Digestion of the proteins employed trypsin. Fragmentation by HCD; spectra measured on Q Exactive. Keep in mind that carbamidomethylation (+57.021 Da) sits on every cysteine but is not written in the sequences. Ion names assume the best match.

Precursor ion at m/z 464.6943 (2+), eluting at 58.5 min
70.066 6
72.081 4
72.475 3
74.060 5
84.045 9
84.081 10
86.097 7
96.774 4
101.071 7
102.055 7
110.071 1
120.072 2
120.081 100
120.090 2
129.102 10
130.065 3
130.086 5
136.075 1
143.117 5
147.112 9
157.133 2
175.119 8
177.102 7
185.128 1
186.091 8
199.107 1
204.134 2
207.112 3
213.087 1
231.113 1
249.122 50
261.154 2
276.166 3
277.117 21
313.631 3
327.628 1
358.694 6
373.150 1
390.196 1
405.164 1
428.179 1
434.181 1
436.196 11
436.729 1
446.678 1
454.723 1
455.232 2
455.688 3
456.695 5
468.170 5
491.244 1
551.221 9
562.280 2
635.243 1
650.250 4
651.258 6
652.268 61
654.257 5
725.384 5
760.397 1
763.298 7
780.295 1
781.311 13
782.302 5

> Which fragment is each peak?
175.119: y1 +R
276.166: y2 +T
436.196: y3 +C
551.221: y4 +D
652.268: y5 +T
781.311: y6 +E
277.117: b2 +FE
635.243: y5-17
763.298: y6-18
249.122: a2
455.688: precursor-18^2+
74.060: Imm-T
84.045: Imm-E-18
102.055: Imm-E
120.081: Imm-F

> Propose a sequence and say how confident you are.
FETDCTR
Posterior probability: 0.99